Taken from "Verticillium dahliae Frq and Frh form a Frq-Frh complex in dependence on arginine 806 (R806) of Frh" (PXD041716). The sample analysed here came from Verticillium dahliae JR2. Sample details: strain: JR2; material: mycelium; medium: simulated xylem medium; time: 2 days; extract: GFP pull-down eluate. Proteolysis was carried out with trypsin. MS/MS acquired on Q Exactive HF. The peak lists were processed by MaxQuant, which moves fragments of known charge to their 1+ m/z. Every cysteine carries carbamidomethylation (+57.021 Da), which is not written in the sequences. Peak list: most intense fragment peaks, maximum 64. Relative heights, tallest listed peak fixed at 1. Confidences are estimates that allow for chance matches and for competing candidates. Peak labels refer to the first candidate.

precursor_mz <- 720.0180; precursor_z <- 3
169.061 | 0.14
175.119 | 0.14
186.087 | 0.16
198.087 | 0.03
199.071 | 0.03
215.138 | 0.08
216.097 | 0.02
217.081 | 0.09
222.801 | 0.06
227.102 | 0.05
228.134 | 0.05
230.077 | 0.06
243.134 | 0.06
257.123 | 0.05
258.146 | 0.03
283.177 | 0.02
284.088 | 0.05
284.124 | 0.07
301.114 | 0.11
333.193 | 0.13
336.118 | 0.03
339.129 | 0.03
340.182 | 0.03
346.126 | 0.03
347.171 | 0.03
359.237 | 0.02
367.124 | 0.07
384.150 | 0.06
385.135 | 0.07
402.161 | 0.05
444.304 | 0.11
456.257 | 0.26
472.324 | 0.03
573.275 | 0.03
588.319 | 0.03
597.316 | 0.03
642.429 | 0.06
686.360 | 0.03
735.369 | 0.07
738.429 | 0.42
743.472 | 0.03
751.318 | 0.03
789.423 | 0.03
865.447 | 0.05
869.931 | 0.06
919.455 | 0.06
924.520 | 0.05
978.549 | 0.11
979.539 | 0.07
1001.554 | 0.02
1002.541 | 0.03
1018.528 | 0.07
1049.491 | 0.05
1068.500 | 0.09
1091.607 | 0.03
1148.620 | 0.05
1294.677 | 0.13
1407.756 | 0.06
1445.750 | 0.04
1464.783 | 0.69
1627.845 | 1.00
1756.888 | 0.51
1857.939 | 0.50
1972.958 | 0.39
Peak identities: [(175.119, "y1"), (444.304, "y3"), (789.423, "y6"), (597.316, "y10^2+"), (1294.677, "y11"), (1407.756, "y12"), (1464.783, "y13"), (1627.845, "y14"), (1756.888, "y15"), (1857.939, "y16"), (1972.958, "y17"), (186.087, "b2"), (301.114, "b3"), (402.161, "b4"), (919.455, "y7-NH3"), (1018.528, "y8-NH3"), (588.319, "y10-H2O^2+"), (169.061, "b2-NH3"), (284.088, "b3-NH3"), (384.150, "b4-H2O"), (385.135, "b4-NH3"), (199.071, "int DT-H2O"), (215.138, "int LT"), (217.081, "int DT"), (230.077, "int ND"), (258.146, "int SAV"), (346.126, "int DTE")]
Top candidate: ANDTEYGLTSAVFTEDLRR
Match probability: 99%
Molecular formula: C92H144N26O34 | Calculated monoisotopic mass: 2157.0338 Da | Mass error: -0.8 ppm | Intensity explained: 67% | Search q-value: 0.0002 | Precursor neutral mass: 2157.032 Da | Peptide ends: one end was not made by the enzyme